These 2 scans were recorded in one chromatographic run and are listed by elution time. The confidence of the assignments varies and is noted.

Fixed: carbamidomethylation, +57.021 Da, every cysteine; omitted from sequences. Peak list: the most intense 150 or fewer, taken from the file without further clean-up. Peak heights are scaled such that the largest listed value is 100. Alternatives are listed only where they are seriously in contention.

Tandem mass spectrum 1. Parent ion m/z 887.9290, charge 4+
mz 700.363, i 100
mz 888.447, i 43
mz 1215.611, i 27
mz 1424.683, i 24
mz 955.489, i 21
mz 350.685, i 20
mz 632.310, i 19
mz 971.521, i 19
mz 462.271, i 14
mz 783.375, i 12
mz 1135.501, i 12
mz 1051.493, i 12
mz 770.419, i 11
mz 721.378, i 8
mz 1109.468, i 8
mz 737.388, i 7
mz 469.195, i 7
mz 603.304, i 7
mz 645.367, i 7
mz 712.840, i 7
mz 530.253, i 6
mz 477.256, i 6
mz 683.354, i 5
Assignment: GAMPPAPVPAGTPAPPGPATM[+15.9949]MPDGT[+79.9663]LGLTPPTTER isolated at M+1 (30%); alternatively GAMPPAPVPAGTPAPPGPATM[+15.9949]MPDGTLGLT[+79.9663]PPTTER isolated at M+1 (10%); alternatively GAMPPAPVPAGTPAPPGPAT[+79.9663]M[+15.9949]MPDGTLGLTPPTTER isolated at M+1 (5%); alternatively GAMPPAPVPAGTPAPPGPAT[+79.9663]MM[+15.9949]PDGTLGLTPPTTER isolated at M+1 (5%)
The fragments leave the site open.
Fragment matches for the leading candidate:
y(5): 603.304
y(6): 700.363
y(6)++: 350.685
y(9): 971.521
b(8): 721.378
b(14): 1215.611
y(9)-H2O++: 477.256
int(PPAPV): 462.271

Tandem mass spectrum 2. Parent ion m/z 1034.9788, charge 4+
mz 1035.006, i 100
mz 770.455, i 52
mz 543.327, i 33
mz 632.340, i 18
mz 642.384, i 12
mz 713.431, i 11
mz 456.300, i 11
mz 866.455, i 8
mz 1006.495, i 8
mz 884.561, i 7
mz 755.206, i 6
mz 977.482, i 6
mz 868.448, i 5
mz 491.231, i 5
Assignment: AGSSSLTQVTDLAPSLHDLDNIFDNS[+79.9663]DDDELGAVSPALR isolated at M+1 (10%); alternatively AGSSS[+79.9663]LTQVTDLAPSLHDLDNIFDNSDDDELGAVSPALR isolated at M+1 (10%); alternatively AGSS[+79.9663]SLTQVTDLAPSLHDLDNIFDNSDDDELGAVSPALR isolated at M+1 (10%); alternatively AGSSSLTQVTDLAPS[+79.9663]LHDLDNIFDNSDDDELGAVSPALR isolated at M+1 (10%)
The fragments leave the site open.
Fragment matches for the leading candidate:
y(4): 456.300
y(5): 543.327
y(6): 642.384
y(7): 713.431
y(8): 770.455

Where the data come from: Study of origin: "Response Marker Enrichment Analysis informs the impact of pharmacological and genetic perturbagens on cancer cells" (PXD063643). Derived from Homo sapiens. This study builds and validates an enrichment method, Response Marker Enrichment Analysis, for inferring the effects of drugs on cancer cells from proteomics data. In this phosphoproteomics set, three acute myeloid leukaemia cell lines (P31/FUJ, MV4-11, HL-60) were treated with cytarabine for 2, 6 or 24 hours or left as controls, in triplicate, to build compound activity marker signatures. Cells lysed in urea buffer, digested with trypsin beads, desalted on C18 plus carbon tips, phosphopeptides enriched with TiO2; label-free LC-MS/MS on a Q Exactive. The sample: strain: MV4-11; material: acute myeloid leukaemia cell line cells; health: acute myeloid leukaemia; treatment: cytarabine; dose: 2 µM; time: 2 h; extract: phosphopeptide enrichment (TiO2). Protein cleavage by trypsin. Analysis was carried out on Q Exactive.